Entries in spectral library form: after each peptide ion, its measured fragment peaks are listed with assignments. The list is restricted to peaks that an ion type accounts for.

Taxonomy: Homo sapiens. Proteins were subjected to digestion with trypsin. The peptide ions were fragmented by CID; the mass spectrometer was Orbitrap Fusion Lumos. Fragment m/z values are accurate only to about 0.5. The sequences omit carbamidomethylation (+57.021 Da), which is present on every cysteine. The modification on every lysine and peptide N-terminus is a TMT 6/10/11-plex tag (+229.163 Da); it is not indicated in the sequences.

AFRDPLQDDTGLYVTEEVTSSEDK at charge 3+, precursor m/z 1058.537
376.3 162 y1
586.9 204 b8^2
620.4 96 y3
644.4 293 b9^2
707.4 195 y4
719.5 293 b4
723.4 105 b11^2
780.0 250 b12^2
794.5 256 y5
861.6 468 b13^2
895.5 666 y6
896.6 100 y6 13C
911.1 999 b14^2
961.6 164 b15^2
994.7 267 y7
1026.1 332 b16^2
1040.6 145 b7-NH3
1090.6 615 b17^2
1123.6 225 y8
1140.2 620 b18^2
1172.6 92 b8
1181.8 164 b19-H2O^2
1190.7 234 b19^2
1225.3 117 b20-H2O^2
1228.2 173 y20^2
1234.4 165 b20^2
1252.7 174 y9
1287.8 117 b9
1342.3 194 b22^2
1353.7 414 y10
1399.7 371 b23^2
1452.8 181 y11
1453.7 100 y11 13C
1558.9 98 b12
1615.8 104 y12
1886.9 118 y15
Conf.: 99%